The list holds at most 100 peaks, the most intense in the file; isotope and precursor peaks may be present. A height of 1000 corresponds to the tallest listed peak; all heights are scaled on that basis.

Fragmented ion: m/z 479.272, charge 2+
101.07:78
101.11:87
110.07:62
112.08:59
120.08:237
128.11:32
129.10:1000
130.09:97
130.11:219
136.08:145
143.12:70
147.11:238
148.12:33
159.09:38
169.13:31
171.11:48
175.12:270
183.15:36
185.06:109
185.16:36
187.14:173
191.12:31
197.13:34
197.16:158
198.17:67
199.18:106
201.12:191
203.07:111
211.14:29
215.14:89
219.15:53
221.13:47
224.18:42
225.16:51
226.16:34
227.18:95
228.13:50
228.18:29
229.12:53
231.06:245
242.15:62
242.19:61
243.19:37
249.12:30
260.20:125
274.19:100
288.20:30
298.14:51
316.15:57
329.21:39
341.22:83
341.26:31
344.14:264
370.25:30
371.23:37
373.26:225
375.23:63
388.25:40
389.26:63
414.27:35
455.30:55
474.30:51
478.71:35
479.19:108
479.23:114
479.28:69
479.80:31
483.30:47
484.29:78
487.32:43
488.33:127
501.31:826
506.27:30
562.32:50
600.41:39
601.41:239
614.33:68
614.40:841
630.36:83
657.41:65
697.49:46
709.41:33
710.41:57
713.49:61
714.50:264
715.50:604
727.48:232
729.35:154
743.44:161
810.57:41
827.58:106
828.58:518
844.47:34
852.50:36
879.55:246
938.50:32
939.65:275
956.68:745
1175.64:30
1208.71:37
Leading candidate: DDLLQVVR [0.99]
Molecular formula: C41H72N12O14 | Theoretical neutral mass: 956.5291 Da | Matched intensity: 27% | Order not fixed by the main ion series: none
Fragment ions:
mz,ion
101.07,imm(Q)
175.12,y1
203.07,a2
231.06,b2
274.19,y2
316.15,a3
341.22,internal LQV
344.14,b3
373.26,y3
483.30,y4-H2O
484.29,y4-NH3
501.31,y4
614.40,y5
727.48,y6

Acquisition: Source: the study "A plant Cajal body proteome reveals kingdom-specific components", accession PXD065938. The sample was sourced from Nicotiana benthamiana. Conditions of this sample: material: leaf nuclear fractions and isolated Cajal bodies; extract: fluorescence-activated sorted nuclei and particles, crosslink reversed; method: label-free, Orbitrap Exploris 480, top20 HCD; pooled peak list. The enzyme used for digestion was trypsin. Multiply charged fragments may be listed at their singly charged m/z, since the data were charge-deconvoluted.